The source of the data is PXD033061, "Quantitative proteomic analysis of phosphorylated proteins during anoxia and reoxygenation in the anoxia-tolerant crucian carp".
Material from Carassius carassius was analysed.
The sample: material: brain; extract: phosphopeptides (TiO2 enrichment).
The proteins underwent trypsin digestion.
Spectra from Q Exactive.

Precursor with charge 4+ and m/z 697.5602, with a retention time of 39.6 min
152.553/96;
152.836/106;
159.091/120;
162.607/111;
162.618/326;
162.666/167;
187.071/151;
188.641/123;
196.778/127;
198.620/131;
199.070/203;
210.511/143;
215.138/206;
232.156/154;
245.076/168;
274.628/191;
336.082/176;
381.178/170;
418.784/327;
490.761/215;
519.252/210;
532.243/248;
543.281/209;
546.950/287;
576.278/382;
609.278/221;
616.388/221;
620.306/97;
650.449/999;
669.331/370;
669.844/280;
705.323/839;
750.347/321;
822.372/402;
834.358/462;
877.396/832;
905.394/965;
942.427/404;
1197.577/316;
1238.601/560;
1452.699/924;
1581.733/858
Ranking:
1. HKKTEQVEEEVDEDGEAEEGGWEK (90%)
Modifications: none; Formula: C116H175N31O49; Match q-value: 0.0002; Protein: Eukaryotic translation initiation factor 3 subunit C (eif3c, A0A6P6L348)
Peak annotations: 905.394 = y8; 1452.699 = b12; 1581.733 = b13; 705.323 = y6; 877.396 = b15 2+; 1238.601 = b10; 834.358 = y7; 576.278 = y5; 669.331 = b11 2+; 490.761 = b8 2+; 519.252 = y4; 245.076 = internal DE; 187.071 = internal GE; 159.091 = Imm-W